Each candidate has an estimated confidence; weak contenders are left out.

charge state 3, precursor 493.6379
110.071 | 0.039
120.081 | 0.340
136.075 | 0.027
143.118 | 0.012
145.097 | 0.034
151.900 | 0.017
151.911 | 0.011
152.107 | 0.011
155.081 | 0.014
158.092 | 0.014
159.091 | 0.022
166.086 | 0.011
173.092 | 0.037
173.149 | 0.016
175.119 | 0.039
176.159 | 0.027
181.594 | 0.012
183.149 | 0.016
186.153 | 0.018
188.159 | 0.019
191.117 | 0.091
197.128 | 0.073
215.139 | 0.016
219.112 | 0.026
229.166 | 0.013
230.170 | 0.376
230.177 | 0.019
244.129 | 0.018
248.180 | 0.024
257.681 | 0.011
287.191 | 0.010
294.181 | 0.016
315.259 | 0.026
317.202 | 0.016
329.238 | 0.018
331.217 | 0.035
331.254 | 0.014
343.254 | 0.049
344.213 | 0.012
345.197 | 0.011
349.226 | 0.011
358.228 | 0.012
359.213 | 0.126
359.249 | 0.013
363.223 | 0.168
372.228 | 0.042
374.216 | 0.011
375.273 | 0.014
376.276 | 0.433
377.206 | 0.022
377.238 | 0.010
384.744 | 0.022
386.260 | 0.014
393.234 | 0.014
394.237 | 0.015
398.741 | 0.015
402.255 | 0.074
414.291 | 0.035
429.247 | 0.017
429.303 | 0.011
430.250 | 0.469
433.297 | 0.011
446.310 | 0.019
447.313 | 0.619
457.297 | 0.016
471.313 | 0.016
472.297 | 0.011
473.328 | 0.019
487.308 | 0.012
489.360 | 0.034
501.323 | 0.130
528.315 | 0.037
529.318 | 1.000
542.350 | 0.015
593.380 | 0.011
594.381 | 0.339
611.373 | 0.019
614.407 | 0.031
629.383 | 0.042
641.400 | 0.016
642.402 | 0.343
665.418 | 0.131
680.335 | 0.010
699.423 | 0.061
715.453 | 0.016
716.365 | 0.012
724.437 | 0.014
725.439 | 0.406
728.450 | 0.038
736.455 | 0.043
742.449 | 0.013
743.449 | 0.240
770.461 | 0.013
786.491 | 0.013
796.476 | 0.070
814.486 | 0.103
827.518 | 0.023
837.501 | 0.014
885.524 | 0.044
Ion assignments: 120.08 [imm. F] | 145.10 [TA-CO internal] | 155.08 [TA-H2O internal] | 173.09 [TA internal] | 191.12 [AF-CO internal] | 197.13 [IT-H2O internal] | 215.14 [IT internal] | 219.11 [AF internal] | 230.17 [intact tag] | 244.13 [TAA internal] | 331.22 [a(1)] | 359.21 [b(1)] | 359.25 [y(1)-NH3] | 376.28 [y(1)] | 402.26 [a(2)] | 429.30 [y(2)-H2O] | 430.25 [b(2)] | 447.31 [y(2)] | 501.32 [a(3)] | 529.32 [b(3)] | 594.38 [y(3)] | 614.41 [a(4)] | 642.40 [b(4)] | 665.42 [y(4)] | 715.45 [a(5)] | 725.44 [b(5)-H2O] | 736.46 [y(5)] | 743.45 [b(5)] | 786.49 [a(6)] | 796.48 [b(6)-H2O] | 814.49 [b(6)] | 837.50 [y(6)] | 885.52 [b(7)]
Peptide candidates:
* (+229.16)-EAVITAAFAK(+229.16) (near certain, 99%)
Theoretical neutral mass: 1477.8910 Da
Precursor mass error: +0.6 ppm
Share of listed intensity explained: 80%
Backbone bonds with an ion: 9 of 9
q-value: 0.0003
Source protein: Calcyphosin (CAPS, A0A8D0JQJ6)
Observed mass: 1477.892 Da
Residues the ladder does not order: none

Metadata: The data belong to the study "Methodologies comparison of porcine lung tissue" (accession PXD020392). Taxon: Sus scrofa domesticus. Recorded for this sample: material: lung tissue; tmt mix: control and hydrogen sulfide inhalation lung samples; fraction: fraction 4. Cleaved with trypsin. Measured on Orbitrap Fusion Lumos (HCD).